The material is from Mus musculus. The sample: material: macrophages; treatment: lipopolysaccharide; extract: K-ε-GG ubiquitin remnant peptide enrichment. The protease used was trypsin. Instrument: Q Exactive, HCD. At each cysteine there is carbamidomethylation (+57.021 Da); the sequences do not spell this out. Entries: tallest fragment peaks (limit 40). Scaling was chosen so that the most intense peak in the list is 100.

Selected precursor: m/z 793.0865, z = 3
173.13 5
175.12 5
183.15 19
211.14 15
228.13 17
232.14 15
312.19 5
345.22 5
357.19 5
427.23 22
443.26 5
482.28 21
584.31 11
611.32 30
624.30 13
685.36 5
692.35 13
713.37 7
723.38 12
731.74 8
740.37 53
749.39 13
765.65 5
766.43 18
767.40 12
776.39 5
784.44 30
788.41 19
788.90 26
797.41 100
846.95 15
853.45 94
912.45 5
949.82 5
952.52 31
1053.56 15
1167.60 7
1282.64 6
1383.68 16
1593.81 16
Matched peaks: y_1 = 175.12, y_2 = 232.14, y_3 = 345.22, y_4 = 482.28, y_5 = 611.32, y_6 = 740.37, y_7 = 853.45, y_7^2 = 427.23, y_8 = 952.52, y_9 = 1053.56, y_10 = 1167.60, y_11 = 1282.64, y_12 = 1383.68, y_12^2 = 692.35, y_14 = 1593.81, y_14^2 = 797.41, y_15^2 = 846.95, b_2 = 228.13, b_4 = 584.31, b_5 = 685.36, b_6 = 784.44, b_12^2 = 713.37, y_14-H2O^2 = 788.41, y_14-NH3^2 = 788.90, b_6-H2O = 766.43, b_6-NH3 = 767.40, internal-PL-CO = 183.15, internal-PL = 211.14, internal-PLT = 312.19, internal-NK(gg) = 357.19, internal-K(gg)TV = 443.26
Candidates, best first:
* INNK(gg)TVPLTDNTVIEEHLGR, 0.99
Chemical formula: C101H169N31O35
Calculated monoisotopic mass: 2376.2397 Da
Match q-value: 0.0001
From protein: Large ribosomal subunit protein uL30-like 1 (Rpl7l1, Q9D8M4)
Protein positions: 160-179
Species: Mus musculus